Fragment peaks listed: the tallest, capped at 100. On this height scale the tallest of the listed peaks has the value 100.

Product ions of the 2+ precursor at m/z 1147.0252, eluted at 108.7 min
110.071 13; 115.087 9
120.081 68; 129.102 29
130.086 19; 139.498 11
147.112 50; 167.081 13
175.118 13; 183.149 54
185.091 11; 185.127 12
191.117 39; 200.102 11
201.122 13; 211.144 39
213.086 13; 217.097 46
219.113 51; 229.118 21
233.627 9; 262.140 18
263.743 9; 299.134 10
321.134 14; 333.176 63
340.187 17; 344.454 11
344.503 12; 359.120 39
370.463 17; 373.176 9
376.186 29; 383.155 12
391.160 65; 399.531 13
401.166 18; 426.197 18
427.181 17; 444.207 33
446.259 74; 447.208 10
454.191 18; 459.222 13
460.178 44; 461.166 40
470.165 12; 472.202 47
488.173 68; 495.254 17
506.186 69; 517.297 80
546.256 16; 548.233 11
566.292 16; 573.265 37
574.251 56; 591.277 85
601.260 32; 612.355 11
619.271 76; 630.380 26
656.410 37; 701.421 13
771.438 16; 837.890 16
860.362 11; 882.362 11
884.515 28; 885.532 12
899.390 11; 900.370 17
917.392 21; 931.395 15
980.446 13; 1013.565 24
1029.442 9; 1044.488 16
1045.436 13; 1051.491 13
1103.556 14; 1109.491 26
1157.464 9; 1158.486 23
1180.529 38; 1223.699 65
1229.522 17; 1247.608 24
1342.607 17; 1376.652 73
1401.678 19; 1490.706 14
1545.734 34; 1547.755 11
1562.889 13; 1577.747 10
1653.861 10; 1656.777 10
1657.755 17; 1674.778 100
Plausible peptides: {"FAGDDLPSNPVAC(gsh)ALAIADK": "high, 90%"}
Modified residues: glutathionylation on C13
Elemental formula: C97H153N25O35S2
Backbone bonds with an ion: 15 of 19
From protein: Glycine--tRNA ligase beta subunit (glyS, P67031)
Position in protein: 438-457
Neutral mass: 2292.036 Da
Order taken from the database: F1-A2, G3-D4, P7-S8, P10-V11
Fragment assignments:
mz,ion
147.112,y1+
262.140,y2+
333.176,y3+
446.259,y4+
517.297,y5+
630.380,y6+
701.421,y7+
1109.491,y8+
1180.529,y9+
1376.652,y11+
1490.706,y12+
1674.778,y14+
837.890,y14++
219.113,b2+
391.160,b4+
506.186,b5+
619.271,b6+
917.392,b9+
129.102,y1-H2O+
130.086,y1-NH3+
1656.777,y14-H2O+
1657.755,y14-NH3+
488.173,b5-H2O+
601.260,b6-H2O+
899.390,b9-H2O+
900.370,b9-NH3+
191.117,a2+
591.277,a6+
167.081,int PS-H2O
183.149,int LP-CO
185.091,int PS
185.127,int AL
201.122,int DL-CO
211.144,int LP
229.118,int DL
299.134,int PSN
359.120,int AGDD
401.166,int GDDL
495.254,int PSNPV
566.292,int PSNPVA
860.362,int PVAC(gsh)AL
120.081,imm F

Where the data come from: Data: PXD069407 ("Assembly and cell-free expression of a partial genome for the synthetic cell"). Sample conditions: material: cell-free expression reaction (PURE system); time: 16 h at 37 °C; extract: tryptic digest. The enzyme used for digestion was trypsin. Instrument | Q Exactive.